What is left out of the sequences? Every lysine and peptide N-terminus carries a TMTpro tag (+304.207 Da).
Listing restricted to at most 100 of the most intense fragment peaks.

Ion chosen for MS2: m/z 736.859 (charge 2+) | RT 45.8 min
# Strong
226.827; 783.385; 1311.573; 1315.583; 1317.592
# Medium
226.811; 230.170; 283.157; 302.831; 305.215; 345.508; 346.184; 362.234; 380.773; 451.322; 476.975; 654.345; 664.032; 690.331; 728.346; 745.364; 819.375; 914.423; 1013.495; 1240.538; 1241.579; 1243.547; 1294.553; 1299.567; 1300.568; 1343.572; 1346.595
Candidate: GYEEMVNNGR
Chance of being right: 0.99
PTMs: only the fixed ones
Elemental formula: C55[13C]7H98N16[15N]2O21S
Theoretical neutral mass: 1471.7050 Da
Explained intensity: 22%
Order not fixed by the main ion series: Y2-E3, G9-R10
Interpreted peaks: {"305.215": "intact tag", "346.184": "y3", "362.234": "b1", "654.345": "b3", "690.331": "y6", "728.346": "prec-NH3^2", "783.385": "b4", "819.375": "y7", "914.423": "b5", "1013.495": "b6", "1241.579": "b8"}

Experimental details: The protein sample was treated with trypsin for digestion. Recorded on Orbitrap Fusion Lumos.